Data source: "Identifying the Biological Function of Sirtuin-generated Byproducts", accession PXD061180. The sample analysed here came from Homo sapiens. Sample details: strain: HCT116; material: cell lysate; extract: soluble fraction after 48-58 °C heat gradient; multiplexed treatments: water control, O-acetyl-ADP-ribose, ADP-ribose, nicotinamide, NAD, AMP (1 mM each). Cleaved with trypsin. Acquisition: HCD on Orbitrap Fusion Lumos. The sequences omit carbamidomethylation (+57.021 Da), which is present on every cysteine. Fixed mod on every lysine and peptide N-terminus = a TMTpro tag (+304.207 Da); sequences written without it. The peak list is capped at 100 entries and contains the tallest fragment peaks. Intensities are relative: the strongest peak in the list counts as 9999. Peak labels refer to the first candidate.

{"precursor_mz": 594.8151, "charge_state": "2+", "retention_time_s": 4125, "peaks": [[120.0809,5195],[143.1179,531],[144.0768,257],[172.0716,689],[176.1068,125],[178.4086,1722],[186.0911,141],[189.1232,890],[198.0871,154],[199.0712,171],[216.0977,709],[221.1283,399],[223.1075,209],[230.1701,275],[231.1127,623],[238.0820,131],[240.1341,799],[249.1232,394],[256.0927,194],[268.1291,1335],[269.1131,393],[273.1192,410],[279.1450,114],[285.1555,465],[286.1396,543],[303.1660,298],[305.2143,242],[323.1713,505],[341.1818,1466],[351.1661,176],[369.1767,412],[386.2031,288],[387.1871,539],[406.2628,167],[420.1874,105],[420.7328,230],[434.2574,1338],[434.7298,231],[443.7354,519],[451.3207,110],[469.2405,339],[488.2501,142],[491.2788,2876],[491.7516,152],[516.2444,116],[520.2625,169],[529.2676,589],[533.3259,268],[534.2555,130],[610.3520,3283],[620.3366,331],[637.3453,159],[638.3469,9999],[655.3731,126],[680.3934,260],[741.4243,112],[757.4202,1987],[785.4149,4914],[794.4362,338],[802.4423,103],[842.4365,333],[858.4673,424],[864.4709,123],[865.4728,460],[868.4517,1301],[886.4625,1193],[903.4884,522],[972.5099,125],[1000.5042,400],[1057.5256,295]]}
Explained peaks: {"120.0809": "immonium F", "144.0768": "internal NG-CO", "172.0716": "internal NG", "189.1232": "y(2)", "198.0871": "internal TN-H2O", "216.0977": "internal TN", "221.1283": "internal FT-CO", "231.1127": "internal FT-H2O", "249.1232": "internal FT", "273.1192": "internal TNG", "285.1555": "y(3)-H2O", "286.1396": "y(3)-NH3", "303.1660": "y(3)", "305.2143": "cleaved tag", "386.2031": "y(4)-H2O", "387.1871": "y(4)-NH3", "406.2628": "a(1)", "420.1874": "internal FTNG", "434.2574": "b(1)", "491.2788": "b(2)", "534.2555": "y(5)-NH3", "610.3520": "a(3)", "620.3366": "b(3)-H2O", "638.3469": "b(3)", "757.4202": "a(4)", "785.4149": "b(4)", "858.4673": "a(5)", "868.4517": "b(5)-H2O", "886.4625": "b(5)", "972.5099": "a(6)", "1000.5042": "b(6)", "1057.5256": "b(7)"}
Likeliest peptide: EGFFTNGL (prob. 99%)
PTMs: only the fixed ones
Chemical formula: C49[13C]7H82N10[15N]2O16
Precursor error: +0.8 ppm
Matched intensity: 74%
Source protein: Profilin-2 (PFN2, P35080)
Taxon: Homo sapiens
Neutral mass: 1187.616 Da
Stretches of unproven order: none